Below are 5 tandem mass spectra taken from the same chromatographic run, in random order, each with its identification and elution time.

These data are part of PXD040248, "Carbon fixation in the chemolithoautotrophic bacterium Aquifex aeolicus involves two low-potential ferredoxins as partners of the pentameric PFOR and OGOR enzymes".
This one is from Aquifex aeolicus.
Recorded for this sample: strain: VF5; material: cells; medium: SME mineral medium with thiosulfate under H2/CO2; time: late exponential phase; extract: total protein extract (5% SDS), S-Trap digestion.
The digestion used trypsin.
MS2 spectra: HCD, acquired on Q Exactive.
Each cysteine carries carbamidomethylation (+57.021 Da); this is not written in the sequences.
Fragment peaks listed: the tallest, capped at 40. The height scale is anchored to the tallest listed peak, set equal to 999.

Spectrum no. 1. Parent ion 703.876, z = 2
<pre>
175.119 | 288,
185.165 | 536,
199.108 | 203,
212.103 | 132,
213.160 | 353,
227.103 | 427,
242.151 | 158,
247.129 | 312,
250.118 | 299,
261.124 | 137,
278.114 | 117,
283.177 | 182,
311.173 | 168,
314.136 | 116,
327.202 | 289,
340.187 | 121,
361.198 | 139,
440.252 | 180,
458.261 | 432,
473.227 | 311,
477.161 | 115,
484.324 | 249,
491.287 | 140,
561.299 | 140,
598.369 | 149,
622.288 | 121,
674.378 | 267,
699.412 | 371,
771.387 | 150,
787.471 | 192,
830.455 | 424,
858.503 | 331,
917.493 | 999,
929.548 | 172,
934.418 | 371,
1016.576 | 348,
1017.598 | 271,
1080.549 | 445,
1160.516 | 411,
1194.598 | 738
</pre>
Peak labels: 175.119 = y1 +R, 484.324 = y4 +PIV, 598.369 = y5 +N, 699.412 = y6 +T, 830.455 = y7 +M, 917.493 = y8 +S, 1080.549 = y9 +Y, 1194.598 = y10 +N, 213.160 = b2 +IV, 327.202 = b3 +N, 185.165 = a2, 212.103 = int NP, 250.118 = int NY-CO, 278.114 = int NY
Top hit: IVNYSMTNPIVR (0.99)
RT (min): 95.8

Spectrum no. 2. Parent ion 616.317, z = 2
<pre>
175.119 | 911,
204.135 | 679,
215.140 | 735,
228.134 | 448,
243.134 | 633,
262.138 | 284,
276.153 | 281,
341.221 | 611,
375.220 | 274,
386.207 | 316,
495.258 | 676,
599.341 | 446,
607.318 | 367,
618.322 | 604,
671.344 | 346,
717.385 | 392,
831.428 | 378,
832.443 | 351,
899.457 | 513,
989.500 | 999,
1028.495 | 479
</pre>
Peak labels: 175.119 = y1 +R, 618.322 = y5, 717.385 = y6 +V, 831.428 = y7 +N, 989.500 = y9 +GT, 495.258 = y9++, 243.134 = b2 +LE, 215.140 = a2, 607.318 = precursor-H2O++
Top hit: LEGTNVEEGKR (0.99)
RT (min): 16.0

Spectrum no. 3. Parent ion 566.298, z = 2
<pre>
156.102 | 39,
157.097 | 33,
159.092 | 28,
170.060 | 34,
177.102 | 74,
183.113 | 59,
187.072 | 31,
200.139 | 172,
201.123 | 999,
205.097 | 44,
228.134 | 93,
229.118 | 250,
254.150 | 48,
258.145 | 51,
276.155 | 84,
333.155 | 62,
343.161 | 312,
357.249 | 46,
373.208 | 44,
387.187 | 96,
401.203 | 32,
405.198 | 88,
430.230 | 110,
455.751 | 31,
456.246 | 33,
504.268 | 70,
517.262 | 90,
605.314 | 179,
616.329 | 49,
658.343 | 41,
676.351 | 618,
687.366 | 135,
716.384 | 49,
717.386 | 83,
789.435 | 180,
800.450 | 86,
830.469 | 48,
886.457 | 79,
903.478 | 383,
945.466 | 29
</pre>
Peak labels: 276.155 = y2 +EK, 405.198 = y3 +E, 504.268 = y4 +V, 605.314 = y5 +T, 676.351 = y6 +A, 789.435 = y7 +I, 903.478 = y8 +N, 229.118 = b2 +DI, 343.161 = b3 +N, 456.246 = b4 +I, 258.145 = y2-H2O, 387.187 = y3-H2O, 658.343 = y6-H2O, 886.457 = y8-NH3, 201.123 = a2, 200.139 = int IN-CO, 228.134 = int IN, 401.203 = int ATVE
Top hit: DINIATVEEK (0.99)
RT (min): 76.7

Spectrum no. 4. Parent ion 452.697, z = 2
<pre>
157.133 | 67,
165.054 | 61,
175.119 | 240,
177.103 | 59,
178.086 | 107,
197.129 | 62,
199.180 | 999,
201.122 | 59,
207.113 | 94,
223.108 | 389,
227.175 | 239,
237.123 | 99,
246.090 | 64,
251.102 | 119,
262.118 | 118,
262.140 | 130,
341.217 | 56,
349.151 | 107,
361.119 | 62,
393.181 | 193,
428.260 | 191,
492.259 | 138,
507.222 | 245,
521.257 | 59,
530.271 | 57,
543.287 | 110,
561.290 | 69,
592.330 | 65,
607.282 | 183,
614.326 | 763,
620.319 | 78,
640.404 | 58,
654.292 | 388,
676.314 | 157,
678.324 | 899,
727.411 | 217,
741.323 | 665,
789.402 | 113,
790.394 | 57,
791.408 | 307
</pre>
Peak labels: 262.140 = y2 +DK, 393.181 = y3 +M, 507.222 = y4 +N, 654.292 = y5 +F, 741.323 = y6 +S, 251.102 = b2 +YS, 223.108 = a2, 349.151 = int SFN, 361.119 = int NMD
Top hit: YSFNMDK (0.99)
RT (min): 56.4

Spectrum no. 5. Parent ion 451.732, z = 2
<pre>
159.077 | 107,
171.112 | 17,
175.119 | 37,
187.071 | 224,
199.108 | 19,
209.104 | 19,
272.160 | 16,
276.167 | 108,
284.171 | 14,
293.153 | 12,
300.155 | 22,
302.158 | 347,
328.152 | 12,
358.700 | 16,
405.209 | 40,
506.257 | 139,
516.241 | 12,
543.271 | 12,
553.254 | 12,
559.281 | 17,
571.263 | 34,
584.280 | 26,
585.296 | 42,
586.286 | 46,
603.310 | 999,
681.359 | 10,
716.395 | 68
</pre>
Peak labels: 175.119 = y1 +R, 276.167 = y2 +T, 405.209 = y3 +E, 506.257 = y4 +T, 603.310 = y5 +P, 302.158 = y5++, 716.395 = y6 +I, 358.700 = y6++, 187.071 = b2 +GE, 300.155 = b3 +I, 585.296 = y5-H2O, 586.286 = y5-NH3, 293.153 = y5-H2O++, 159.077 = a2, 272.160 = a3, 171.112 = int PT-CO, 199.108 = int PT, 328.152 = int PTE
Top hit: GEIPTETR (0.99)
RT (min): 25.6